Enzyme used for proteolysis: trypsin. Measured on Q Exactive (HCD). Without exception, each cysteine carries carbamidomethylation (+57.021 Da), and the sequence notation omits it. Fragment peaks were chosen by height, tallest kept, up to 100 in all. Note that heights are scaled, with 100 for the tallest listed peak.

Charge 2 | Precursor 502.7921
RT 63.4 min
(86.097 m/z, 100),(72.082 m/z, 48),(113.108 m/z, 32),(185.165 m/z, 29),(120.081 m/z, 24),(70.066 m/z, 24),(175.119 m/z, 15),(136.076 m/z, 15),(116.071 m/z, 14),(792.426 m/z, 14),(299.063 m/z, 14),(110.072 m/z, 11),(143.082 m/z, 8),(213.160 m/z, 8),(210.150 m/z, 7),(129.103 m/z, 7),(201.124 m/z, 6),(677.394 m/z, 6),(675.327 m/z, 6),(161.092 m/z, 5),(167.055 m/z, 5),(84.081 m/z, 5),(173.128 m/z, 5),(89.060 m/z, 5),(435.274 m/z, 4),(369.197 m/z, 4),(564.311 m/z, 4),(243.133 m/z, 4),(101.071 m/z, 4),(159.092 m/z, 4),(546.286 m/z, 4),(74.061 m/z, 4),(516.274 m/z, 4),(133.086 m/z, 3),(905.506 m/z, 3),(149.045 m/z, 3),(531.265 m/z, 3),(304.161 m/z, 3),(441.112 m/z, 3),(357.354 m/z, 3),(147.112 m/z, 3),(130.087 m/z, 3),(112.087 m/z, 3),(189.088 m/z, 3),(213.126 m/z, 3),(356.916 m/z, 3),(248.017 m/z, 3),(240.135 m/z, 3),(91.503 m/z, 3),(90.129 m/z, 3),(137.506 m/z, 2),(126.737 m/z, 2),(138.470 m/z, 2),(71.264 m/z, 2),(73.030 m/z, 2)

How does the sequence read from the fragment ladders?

Neutral precursor mass: 1003.570 Da, from m/z 502.7921 at charge 2+.

y ladder as read from the C-terminus, with water plus a proton (19.018) as the base:
y1 175.119: +156.101 = R
y3 435.274: +260.155 = a gap (could be F + L/I, in either order)
y4 564.311: +129.037 = E
y5 677.394: +113.083 = L/I
y6 792.426: +115.032 = D
y7 905.506: +113.080 = L/I
Whole peptide (MH+) minus the last y ion: 99.07 = V

Together the steps give VLDLE{260.155}R, with each open stretch written as its mass. Mass does not tell L from I, so L stands for either.

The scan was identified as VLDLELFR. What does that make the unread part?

The gap of 260.155 is LF, calculated 260.152.
The whole peptide comes to 1003.570 Da, against 1003.570 measured.

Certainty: 0.99
Ion assignments: immonium V (72.082), immonium L/I (86.097), immonium R-NH3 (112.087), immonium F (120.081), y_1+ (175.119), a_2+ (185.165), b_2+ (213.160), internal LE (243.133), y_3+ (435.274), y_4+ (564.311), y_5+ (677.394), y_6+ (792.426), y_7+ (905.506)